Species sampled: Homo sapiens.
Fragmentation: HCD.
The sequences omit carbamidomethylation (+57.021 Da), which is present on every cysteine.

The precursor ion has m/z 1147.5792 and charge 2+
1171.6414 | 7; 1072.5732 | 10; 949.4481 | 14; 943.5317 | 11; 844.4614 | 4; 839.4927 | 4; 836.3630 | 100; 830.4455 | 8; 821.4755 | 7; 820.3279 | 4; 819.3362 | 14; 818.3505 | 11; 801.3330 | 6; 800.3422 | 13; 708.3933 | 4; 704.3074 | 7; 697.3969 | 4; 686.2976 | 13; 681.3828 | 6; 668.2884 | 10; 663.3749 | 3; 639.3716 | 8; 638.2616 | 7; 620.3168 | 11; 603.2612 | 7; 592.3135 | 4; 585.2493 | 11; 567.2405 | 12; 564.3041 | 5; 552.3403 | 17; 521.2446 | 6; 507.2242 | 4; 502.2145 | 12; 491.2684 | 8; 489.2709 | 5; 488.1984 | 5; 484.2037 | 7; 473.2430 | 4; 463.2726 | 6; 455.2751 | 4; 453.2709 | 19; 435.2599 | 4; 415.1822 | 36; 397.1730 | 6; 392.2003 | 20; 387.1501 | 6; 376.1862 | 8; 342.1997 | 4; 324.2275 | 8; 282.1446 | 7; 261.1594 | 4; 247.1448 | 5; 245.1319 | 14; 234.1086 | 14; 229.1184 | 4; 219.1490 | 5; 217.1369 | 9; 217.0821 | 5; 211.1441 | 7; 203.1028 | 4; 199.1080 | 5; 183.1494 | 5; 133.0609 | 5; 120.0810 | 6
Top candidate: MLFVEPILEVSSLPTTN(deam)STTN - secure, 99%
Modified residues: deamidation on N17 | Formula: C101H164N22O36S | Monoisotopic mass: 2293.1399 Da | Bond coverage: 13 of 20 | Taxon: Homo sapiens
Assigned peaks: 836.3630 y8; 415.1822 internal PTTN(deam); 392.2003 b3; 453.2709 internal EPIL; 552.3403 internal PILEV; 245.1319 b2; 949.4481 y9; 234.1086 y2; 819.3362 y8-NH3; 502.2145 internal PTTN(deam)S; 818.3505 y8-H2O; 620.3168 b5; 943.5317 b8; 1072.5732 b9; 217.1369 a2; 491.2684 b4; 639.3716 internal PILEVS; 376.1862 internal FVE; 830.4455 b7; 324.2275 internal PIL; 1171.6414 b10; 603.2612 internal PTTN(deam)ST; 638.2616 y6; 211.1441 internal PI; 120.0810 imm. F; 463.2726 a4; 183.1494 internal PI-CO; 219.1490 internal FV-CO; 247.1448 internal FV; 133.0609 y1; 199.1080 internal PT; 489.2709 internal LFVE; 217.0821 y2-NH3; 473.2430 internal FVEP; 203.1028 internal TT; 592.3135 a5; 261.1594 internal LF; 342.1997 internal LEV; 229.1184 internal VE